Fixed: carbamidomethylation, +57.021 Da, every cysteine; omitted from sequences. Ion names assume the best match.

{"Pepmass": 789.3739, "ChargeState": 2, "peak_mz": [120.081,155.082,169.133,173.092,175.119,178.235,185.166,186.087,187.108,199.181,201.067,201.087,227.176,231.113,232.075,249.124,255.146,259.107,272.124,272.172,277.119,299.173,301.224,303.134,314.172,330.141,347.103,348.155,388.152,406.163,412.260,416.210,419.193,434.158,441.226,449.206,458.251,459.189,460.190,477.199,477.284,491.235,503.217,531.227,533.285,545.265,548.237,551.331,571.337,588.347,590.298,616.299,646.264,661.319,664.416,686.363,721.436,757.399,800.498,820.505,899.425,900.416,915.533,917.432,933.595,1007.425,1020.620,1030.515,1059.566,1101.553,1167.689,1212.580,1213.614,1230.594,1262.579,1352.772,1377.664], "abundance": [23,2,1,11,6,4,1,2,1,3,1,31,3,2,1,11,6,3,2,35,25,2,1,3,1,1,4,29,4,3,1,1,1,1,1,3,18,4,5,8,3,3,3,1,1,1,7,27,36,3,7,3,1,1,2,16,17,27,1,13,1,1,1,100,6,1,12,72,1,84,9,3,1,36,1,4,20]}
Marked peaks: immonium F = 120.081; a2 = 173.092; y1 = 175.119; b2 = 201.087; int. CA = 232.075; int. EF-CO = 249.124; y2-NH3 = 255.146; int. EF-H2O = 259.107; y2 = 272.172; int. EF = 277.119; int. EAL = 314.172; int. CAD = 347.103; b3 = 348.155; int. EFE-H2O = 388.152; int. EFE = 406.163; y3-NH3 = 441.226; a4 = 449.206; y3 = 458.251; b4-H2O = 459.189; int. LCAD = 460.190; b4 = 477.199; b5 = 548.237; y4 = 571.337; b6 = 661.319; y5 = 686.363; y6 = 757.399; y7-H2O = 899.425; y7 = 917.432; y8 = 1030.515; y9 = 1101.553; y10-H2O = 1212.580; y10 = 1230.594; y11 = 1377.664
Proposed peptide: AEFEALCADLWPR - very high, 99%
PTMs: only the fixed ones; Calculated monoisotopic mass: 1576.7344 Da; From protein: Hypoxia up-regulated protein 1 (LOC113508064, A0A7E5X2D5); Protein positions: 338-350; Organism: Trichoplusia ni; Observed mass: 1576.733 Da

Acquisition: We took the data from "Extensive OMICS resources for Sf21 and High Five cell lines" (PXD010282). Species listed for the study: Spodoptera frugiperda and Trichoplusia ni. Sample conditions: strain: High Five; material: cells; extract: tryptic peptides, high pH reversed-phase prefractionated; method: MaxQuant Andromeda peak list, HCD FTMS. Proteins were digested with trypsin. Fragments with a clear isotope pattern were recalculated as singly charged ions.